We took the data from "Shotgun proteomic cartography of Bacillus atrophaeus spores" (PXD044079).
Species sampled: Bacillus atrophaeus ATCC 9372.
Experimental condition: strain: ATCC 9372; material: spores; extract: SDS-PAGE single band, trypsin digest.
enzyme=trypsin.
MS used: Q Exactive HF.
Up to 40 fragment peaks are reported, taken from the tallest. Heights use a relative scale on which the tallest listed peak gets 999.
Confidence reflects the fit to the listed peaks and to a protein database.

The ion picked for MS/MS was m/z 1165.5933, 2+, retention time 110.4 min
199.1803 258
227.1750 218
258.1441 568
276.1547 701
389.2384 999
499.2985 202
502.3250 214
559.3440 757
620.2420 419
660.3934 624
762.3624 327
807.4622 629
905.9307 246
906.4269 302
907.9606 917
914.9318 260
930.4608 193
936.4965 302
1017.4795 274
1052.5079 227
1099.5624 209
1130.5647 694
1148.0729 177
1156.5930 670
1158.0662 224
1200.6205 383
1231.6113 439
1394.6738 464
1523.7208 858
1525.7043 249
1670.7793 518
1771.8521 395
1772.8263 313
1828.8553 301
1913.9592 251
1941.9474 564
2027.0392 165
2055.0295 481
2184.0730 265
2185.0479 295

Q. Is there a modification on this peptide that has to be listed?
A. None.

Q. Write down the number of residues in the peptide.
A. Its length is 20 residues.

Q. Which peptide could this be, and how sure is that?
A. LLSSDERESITYEFTGLLEK
Conf.: 99%

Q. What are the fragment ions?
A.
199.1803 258 a2
227.1750 218 b2
258.1441 568 y2-18
276.1547 701 y2
389.2384 999 y3
499.2985 202 unassigned
502.3250 214 y4
559.3440 757 y5
620.2420 419 unassigned
660.3934 624 y6
762.3624 327 b13^2
807.4622 629 y7
905.9307 246 b16-18^2
906.4269 302 b16-17^2
907.9606 917 y15^2
914.9318 260 b16^2
930.4608 193 b8
936.4965 302 y8
1017.4795 274 b9
1052.5079 227 y18^2
1099.5624 209 y9
1130.5647 694 b10
1148.0729 177 unassigned
1156.5930 670 prec-18^2
1158.0662 224 unassigned
1200.6205 383 y10
1231.6113 439 b11
1394.6738 464 b12
1523.7208 858 b13
1525.7043 249 unassigned
1670.7793 518 b14
1771.8521 395 b15
1772.8263 313 unassigned
1828.8553 301 b16
1913.9592 251 unassigned
1941.9474 564 b17
2027.0392 165 a18
2055.0295 481 b18
2184.0730 265 b19
2185.0479 295 unassigned

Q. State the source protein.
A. Coproheme decarboxylase (chdC, A0ABN3ZEB8), residues 33 to 52.

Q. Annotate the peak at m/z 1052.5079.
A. m/z 1052.5079: y18^2, the last 18 residues (SSDERESITYEFTGLLEK), charge 2+.

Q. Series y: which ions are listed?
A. y2, y3, y4, y5, y6, y7, y8, y9, y10, y15 and y18.

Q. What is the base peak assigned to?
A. m/z 389.2384 is labelled y3, which refers to the last 3 residues (LEK), charge 1+.